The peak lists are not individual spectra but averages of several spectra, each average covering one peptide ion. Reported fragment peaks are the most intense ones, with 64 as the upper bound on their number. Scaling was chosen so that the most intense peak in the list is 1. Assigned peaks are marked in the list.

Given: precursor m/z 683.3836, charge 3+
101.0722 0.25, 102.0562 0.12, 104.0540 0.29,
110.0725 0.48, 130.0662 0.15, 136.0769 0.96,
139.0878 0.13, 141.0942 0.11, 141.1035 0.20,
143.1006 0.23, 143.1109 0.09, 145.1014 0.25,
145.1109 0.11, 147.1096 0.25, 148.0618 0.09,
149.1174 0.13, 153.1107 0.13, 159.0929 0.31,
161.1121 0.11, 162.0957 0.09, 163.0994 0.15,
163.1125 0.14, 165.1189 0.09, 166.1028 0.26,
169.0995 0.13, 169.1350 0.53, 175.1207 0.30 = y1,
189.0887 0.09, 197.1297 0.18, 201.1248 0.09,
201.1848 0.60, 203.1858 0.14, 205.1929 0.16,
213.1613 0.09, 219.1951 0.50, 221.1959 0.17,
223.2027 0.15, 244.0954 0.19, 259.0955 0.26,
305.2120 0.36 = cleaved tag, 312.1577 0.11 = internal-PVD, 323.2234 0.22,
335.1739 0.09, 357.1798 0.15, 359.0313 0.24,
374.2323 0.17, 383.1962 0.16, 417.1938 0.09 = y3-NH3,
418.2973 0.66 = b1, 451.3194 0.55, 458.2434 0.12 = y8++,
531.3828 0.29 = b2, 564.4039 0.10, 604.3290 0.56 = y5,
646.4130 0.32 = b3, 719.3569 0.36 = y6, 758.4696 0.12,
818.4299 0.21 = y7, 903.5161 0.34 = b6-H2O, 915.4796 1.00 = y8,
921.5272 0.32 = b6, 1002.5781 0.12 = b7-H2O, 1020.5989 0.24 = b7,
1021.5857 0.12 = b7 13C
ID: [+304.2054]-ILN[+0.9840]TSSVIPVDGLC[+57.0215]VR
Est. probability: 99%
Modifications: an iTRAQ 8-plex tag on the N-terminus, deamidation on N3 and carbamidomethylation on C14
Formula: C82[13C]7H154N23[15N]O28S
Monoisotopic mass: 2047.1290 Da
Bond coverage: 10 of 15
Protein match: Aspartate-semialdehyde dehydrogenase (asd, P0A9Q9)
Protein positions: 252-267
Stretches of unproven order: T4-S6, G12-V15

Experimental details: The biological source of the sample is Escherichia coli. Tandem mass spectra were obtained by HCD.